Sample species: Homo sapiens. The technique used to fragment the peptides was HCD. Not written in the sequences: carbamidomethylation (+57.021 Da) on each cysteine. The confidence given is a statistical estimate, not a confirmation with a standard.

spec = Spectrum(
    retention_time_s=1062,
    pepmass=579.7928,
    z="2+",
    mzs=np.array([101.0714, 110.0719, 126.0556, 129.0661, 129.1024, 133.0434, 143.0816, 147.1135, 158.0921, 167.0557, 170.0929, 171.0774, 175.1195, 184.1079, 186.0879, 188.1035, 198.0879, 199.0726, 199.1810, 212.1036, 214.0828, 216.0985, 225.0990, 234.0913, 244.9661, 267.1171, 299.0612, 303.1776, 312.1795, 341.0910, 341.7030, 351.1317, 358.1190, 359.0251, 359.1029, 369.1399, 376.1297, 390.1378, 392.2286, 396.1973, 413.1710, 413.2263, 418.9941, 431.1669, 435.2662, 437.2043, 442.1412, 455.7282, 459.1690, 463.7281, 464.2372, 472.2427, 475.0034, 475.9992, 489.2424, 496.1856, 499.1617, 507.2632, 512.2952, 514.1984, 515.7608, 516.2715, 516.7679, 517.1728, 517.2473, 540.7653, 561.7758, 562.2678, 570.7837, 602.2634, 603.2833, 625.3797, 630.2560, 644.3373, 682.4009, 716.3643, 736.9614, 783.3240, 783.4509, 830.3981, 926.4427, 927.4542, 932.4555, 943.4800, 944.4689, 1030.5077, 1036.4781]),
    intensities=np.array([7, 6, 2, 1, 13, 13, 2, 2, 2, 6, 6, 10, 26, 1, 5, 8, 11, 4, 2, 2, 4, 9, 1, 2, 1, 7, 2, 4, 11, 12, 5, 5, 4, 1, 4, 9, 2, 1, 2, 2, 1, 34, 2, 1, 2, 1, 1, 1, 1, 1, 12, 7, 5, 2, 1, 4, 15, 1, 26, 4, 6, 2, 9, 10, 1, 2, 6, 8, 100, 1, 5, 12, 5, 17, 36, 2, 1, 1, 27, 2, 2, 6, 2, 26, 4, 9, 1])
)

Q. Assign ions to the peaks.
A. {"175.1195": "y1 +R", "312.1795": "y2 +H", "413.2263": "y3 +T", "512.2952": "y4 +V", "625.3797": "y5 +L", "682.4009": "y6 +G", "341.7030": "y6++", "783.4509": "y7 +T", "392.2286": "y7++", "943.4800": "y8 +C", "472.2427": "y8++", "1030.5077": "y9 +S", "515.7608": "y9++", "216.0985": "b2 +QS", "376.1297": "b3 +C", "158.0921": "y1-NH3", "396.1973": "y3-NH3", "463.7281": "y8-NH3++", "198.0879": "b2-H2O", "199.0726": "b2-NH3", "358.1190": "b3-H2O", "359.1029": "b3-NH3", "459.1690": "b4-H2O", "517.1728": "b5-NH3", "630.2560": "b6-NH3", "101.0714": "a1", "188.1035": "a2", "570.7837": "precursor-H2O++", "110.0719": "immonium H", "133.0434": "immonium C(cam)"}

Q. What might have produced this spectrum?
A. {"QSCTGLVTHR": "99%"}

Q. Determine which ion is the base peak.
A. The peak at m/z 570.7837 is assigned to precursor-H2O++, which represents the whole peptide after loss of water.

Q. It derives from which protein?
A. Supervillin (SVIL, O95425), residues 24 to 33.